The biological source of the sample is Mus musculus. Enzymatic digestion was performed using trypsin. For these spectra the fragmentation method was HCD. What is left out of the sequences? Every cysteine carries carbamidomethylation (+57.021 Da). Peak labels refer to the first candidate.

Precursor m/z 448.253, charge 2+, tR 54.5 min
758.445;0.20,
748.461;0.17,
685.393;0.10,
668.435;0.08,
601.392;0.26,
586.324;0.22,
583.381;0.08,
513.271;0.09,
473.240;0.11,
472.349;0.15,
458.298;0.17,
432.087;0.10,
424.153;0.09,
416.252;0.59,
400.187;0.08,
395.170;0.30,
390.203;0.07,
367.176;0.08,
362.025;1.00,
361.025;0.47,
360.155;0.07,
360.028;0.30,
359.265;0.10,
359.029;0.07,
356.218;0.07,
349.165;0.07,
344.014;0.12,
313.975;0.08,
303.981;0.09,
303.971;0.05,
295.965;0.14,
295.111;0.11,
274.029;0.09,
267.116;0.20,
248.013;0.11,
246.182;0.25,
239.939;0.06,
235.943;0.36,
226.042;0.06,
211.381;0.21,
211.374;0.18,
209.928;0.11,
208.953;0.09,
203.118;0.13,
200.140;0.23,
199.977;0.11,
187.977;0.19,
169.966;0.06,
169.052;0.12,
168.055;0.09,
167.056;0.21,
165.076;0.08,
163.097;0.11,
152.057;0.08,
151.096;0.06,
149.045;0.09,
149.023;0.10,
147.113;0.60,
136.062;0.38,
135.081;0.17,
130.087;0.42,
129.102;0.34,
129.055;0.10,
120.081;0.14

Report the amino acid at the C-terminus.
Lysine, symbol K.

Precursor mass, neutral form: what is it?
Neutral mass = 2 × (m/z − 1.00728) = 894.491 Da.

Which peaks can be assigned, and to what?
147.113 -> y1, 246.182 -> y2, 359.265 -> y3, 472.349 -> y4, 601.392 -> y5, 748.461 -> y6, 295.111 -> b2, 424.153 -> b3, 129.102 -> y1-H2O, 130.087 -> y1-NH3, 583.381 -> y5-H2O, 360.155 -> b3-CH4SO, 473.240 -> b4-CH4SO, 586.324 -> b5-CH4SO, 685.393 -> b6-CH4SO, 267.116 -> a2, 416.252 -> parent-CH4SO²⁺, 356.218 -> int. ELL, 390.203 -> int. FEL, 120.081 -> imm(F)

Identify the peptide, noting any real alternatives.
M(ox)FELLVK
Assignment confidence: good
Other possibilities: M(ox)FEILVK, speculative
The I/L forms fit the peaks equally well.

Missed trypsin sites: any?
Missed cleavages: none.

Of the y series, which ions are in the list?
y1, y2, y3, y4, y5 and y6.

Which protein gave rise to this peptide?
RAB11-binding protein RELCH (Relch, Q148V7), residues 987 to 993; it is shared, with other genes numbering 2.